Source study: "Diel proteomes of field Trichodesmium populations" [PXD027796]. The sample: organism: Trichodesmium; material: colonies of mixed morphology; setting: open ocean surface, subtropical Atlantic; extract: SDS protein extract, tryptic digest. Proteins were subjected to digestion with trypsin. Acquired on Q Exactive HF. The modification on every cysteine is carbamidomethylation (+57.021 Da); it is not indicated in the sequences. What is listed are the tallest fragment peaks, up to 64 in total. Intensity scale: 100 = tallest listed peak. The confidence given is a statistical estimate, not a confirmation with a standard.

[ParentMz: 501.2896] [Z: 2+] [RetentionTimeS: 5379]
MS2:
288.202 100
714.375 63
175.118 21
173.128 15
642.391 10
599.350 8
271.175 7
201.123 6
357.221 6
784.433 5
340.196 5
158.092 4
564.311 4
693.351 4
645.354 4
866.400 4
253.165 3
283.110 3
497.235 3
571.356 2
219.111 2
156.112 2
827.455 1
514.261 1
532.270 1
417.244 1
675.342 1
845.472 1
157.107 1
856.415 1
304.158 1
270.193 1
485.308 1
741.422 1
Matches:
1. SLRLEDLR - probable, 85%
Molecular formula: C42H76N14O14
Monoisotopic mass: 1000.5665 Da
Precursor error: -1.9 ppm
Bonds covered: 6 of 7
Fragment matches:
  157.11 y1-H2O
  158.09 y1-NH3
  173.13 a2
  175.12 y1
  201.12 b2
  270.19 y2-H2O
  271.18 y2-NH3
  288.20 y2
  340.20 b3-NH3
  357.22 b3
  514.26 y4-H2O
  532.27 y4
  571.36 a5
  599.35 b5
  645.35 y5
  714.38 b6
  784.43 y6-NH3
  827.46 b7